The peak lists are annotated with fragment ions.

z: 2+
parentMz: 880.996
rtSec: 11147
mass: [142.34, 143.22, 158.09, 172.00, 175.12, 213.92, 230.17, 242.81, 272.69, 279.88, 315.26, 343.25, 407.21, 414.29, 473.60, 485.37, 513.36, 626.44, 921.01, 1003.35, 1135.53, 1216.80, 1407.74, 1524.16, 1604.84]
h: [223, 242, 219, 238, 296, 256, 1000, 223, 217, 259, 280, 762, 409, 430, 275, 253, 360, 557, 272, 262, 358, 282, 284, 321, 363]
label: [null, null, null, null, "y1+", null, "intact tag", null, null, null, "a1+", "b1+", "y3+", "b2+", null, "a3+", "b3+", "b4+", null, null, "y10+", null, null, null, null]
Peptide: [+229.1629]-LAVLTTPQVSDTMR
Confidence: very likely, 90%
Chemical formula: C73[13C]4H134N19[15N]O24S
Calculated mass: 1759.9705 Da
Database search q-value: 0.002
Protein: Glycogenin-1 (GYG1, P13280)
Position in protein: 35-48
Taxon: Oryctolagus cuniculus
Residues the ladder does not order: T5-D11, T12-M13

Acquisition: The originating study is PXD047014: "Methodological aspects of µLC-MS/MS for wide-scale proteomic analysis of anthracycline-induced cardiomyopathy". Origin (species): Oryctolagus cuniculus. Sample details: strain: New Zealand White; material: left ventricular myocardium; tmt channels: daunorubicin-treated and saline control, 3 animals each. Protease for the digest: trypsin. Recorded with HCD fragmentation (instrument: Q Exactive).